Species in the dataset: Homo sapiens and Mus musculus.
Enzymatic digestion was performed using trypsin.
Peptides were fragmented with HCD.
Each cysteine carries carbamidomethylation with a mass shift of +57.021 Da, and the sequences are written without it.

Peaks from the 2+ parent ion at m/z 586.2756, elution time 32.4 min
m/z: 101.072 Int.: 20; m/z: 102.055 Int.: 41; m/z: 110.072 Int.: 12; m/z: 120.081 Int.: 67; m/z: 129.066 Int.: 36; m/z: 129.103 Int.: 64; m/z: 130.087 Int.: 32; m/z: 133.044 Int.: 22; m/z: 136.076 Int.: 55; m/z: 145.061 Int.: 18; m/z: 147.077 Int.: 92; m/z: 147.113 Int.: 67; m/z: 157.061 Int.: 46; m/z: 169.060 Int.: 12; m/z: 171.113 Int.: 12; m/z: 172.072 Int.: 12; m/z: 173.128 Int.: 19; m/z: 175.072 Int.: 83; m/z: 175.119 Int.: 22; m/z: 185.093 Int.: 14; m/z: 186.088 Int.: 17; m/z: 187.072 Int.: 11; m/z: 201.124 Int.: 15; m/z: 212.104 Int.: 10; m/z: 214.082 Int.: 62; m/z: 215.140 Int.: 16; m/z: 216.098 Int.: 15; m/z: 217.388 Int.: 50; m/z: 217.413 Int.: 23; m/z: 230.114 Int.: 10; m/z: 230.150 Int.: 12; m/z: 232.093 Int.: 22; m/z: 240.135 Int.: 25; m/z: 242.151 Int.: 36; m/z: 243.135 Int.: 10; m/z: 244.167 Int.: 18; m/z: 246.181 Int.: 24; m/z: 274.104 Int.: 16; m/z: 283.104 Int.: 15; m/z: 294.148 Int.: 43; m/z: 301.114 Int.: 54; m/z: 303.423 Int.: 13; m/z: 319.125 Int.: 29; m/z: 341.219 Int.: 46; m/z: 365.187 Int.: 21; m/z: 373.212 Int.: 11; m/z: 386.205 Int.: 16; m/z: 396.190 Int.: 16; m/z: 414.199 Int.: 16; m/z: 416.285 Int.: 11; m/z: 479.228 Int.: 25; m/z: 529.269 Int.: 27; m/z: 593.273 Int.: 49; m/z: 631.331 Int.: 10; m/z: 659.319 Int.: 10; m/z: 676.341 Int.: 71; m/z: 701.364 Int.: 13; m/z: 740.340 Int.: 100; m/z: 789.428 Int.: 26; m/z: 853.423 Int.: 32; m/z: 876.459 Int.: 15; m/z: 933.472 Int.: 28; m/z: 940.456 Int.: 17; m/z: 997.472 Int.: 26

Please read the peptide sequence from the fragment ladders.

The precursor at m/z 586.2756, charge 2+, has a neutral mass of 1170.537 Da.

y ladder, read from the C-terminal end, beginning with water plus a proton (19.018):
y1 147.113: +128.095 = K
y2 294.148: +147.035 = M(+15.99)
y3 365.187: +71.039 = A
y4 479.228: +114.041 = N
y5 593.273: +114.045 = N
y6 740.340: +147.067 = F
y7 853.423: +113.083 = L/I
y8 940.456: +87.033 = S
y9 997.472: +57.016 = G
Last y ion to whole peptide (MH+): 174.07 = a gap consistent with S + S

b ladder, starting at 1.007 for a proton, read from the N-terminus:
b2 175.072: +174.065 = a gap consistent with S + S
b3 232.093: +57.021 = G
b4 319.125: +87.032 = S

Combined: [gap 174.065]GSLFNNAM[+15.9949]K. These steps give only the mass of each gap. L is written for L/I.

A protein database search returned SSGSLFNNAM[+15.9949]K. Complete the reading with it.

174.065 = SS (calculated 174.064)
Total: 1170.534 Da calculated, 1170.537 Da from the precursor.

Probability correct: 99%
Fragment ions: imm(F) = 120.081, y1-H2O = 129.103, y1-NH3 = 130.087, int(SG) = 145.061, a2 = 147.077, y1 = 147.113, b2-H2O = 157.061, int(SL-CO) = 173.128, b2 = 175.072, int(NA) = 186.088, int(SL) = 201.124, b3-H2O = 214.082, y2-CH4SO = 230.150, b3 = 232.093, y2 = 294.148, b4-H2O = 301.114, b4 = 319.125, y3 = 365.187, b5-H2O = 414.199, y4 = 479.228, y5 = 593.273, y6-CH4SO = 676.341, y6 = 740.340, y7-CH4SO = 789.428, y7 = 853.423, y8-CH4SO = 876.459, y8 = 940.456, y9 = 997.472